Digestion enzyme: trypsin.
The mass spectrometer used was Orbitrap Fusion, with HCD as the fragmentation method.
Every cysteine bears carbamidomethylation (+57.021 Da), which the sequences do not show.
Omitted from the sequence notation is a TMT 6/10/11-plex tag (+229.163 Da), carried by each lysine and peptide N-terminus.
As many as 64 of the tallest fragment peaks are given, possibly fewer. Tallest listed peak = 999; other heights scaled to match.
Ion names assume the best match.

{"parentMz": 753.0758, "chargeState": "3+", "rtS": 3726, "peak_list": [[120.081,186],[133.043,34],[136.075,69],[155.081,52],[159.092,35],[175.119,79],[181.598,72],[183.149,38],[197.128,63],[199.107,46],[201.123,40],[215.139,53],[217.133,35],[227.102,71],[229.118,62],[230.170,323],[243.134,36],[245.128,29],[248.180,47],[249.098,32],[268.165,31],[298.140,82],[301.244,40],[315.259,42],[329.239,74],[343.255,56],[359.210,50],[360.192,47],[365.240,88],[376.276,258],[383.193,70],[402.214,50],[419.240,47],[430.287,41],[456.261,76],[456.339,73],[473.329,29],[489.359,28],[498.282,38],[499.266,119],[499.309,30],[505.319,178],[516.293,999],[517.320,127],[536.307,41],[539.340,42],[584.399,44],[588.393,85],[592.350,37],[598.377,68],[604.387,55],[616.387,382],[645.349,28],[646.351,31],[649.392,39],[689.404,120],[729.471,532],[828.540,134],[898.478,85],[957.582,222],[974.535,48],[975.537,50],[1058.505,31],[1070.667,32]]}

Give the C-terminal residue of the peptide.
Arginine, i.e. R.

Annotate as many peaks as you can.
y1 +R at 175.119; y3 +PF at 419.240; y4 +P at 516.293; y8 at 898.478; y9 +C at 1058.505; b1 +V at 329.239; b2 +T at 430.287; b3 +S at 517.320; b4 +V at 616.387; b5 +I at 729.471; b6 +V at 828.540; b7 +E at 957.582; b8 +L at 1070.667; y3-17 at 402.214; y4-18 at 498.282; y4-17 at 499.266; b3-18 at 499.309; b4-18 at 598.377; a1 at 301.244; a4 at 588.393; int PG at 155.081; int VE-28 at 201.123; int EL-28 at 215.139; int PF-28 at 217.133; int VE at 229.118; int EL at 243.134; int PF at 245.128; int PGL at 268.165; int PGLD at 383.193; Imm-F at 120.081; Imm-C(cam) at 133.043; whole tag at 230.170

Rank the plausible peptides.
1. VTSVIVELECPGLDPPFR (almost certain)

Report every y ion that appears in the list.
y1, y3, y4, y8 and y9.

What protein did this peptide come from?
Gremlin (Grem2, D3ZXD0), residues 128 to 145.

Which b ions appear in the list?
b1, b2, b3, b4, b5, b6, b7 and b8.

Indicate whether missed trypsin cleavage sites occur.
The peptide contains none.